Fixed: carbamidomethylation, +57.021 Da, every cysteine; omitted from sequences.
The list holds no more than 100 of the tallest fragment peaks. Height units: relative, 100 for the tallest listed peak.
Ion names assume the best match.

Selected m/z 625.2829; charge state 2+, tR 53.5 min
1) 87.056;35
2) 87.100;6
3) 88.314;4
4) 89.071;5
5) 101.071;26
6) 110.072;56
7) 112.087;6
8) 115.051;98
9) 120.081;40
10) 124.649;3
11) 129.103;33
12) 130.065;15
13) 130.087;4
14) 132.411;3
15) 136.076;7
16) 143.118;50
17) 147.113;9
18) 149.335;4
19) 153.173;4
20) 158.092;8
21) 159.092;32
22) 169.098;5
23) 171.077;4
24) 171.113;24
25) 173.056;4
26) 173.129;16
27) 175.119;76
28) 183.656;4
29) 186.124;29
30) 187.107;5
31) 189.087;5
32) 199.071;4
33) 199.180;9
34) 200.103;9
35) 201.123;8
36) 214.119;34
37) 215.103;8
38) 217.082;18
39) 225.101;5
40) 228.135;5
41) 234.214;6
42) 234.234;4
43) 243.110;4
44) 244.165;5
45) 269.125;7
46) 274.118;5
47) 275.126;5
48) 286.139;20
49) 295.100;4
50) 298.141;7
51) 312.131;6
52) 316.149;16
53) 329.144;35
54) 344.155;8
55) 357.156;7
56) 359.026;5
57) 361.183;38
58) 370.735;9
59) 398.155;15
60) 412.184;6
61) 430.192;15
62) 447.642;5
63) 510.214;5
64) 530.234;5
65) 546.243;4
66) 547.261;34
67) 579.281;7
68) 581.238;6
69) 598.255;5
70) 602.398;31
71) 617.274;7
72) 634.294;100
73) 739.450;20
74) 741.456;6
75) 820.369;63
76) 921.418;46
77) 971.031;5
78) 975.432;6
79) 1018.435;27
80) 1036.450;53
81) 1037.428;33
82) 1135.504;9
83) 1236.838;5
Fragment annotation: 87.056 is a1, 112.087 is imm R-NH3, 115.051 is b1, 158.092 is y1-NH3, 159.092 is imm W, 175.119 is y1, 186.124 is a2, 187.107 is internal VD-CO, 189.087 is internal DT-CO, 199.071 is internal DT-H2O, 214.119 is b2, 215.103 is internal VD, 217.082 is internal DT, 274.118 is internal WS, 298.141 is internal VDT-H2O, 316.149 is internal VDT, 329.144 is b3, 344.155 is y3-NH3, 361.183 is y3, 412.184 is b4-H2O, 430.192 is b4, 510.214 is y8-NH3++, 530.234 is y4-NH3, 547.261 is y4, 598.255 is b5-H2O, 617.274 is y5-NH3, 634.294 is y5, 820.369 is y6, 921.418 is y7, 1018.435 is y8-H2O, 1036.450 is y8, 1135.504 is y9
Peptide candidates:
  (carb)-AVDTWSWGER 0.99
Modifications: carbamylation on the N-terminus
Mass error: -0.9 ppm
Cleavages seen: 8 of 9
Source protein: Galectin-3-binding protein (LGALS3BP, Q08380)
Precursor neutral mass: 1248.551 Da

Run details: In terms of species, the sample is from Homo sapiens. Sample details: material: lung tissue; clinical group: adjacent non-tumor lung; method: label-free LC-MS/MS, Q Exactive, basic reversed-phase fractionation; fraction: bRPLC fraction 01. The digest was prepared with trypsin. The spectra were recorded with HCD fragmentation.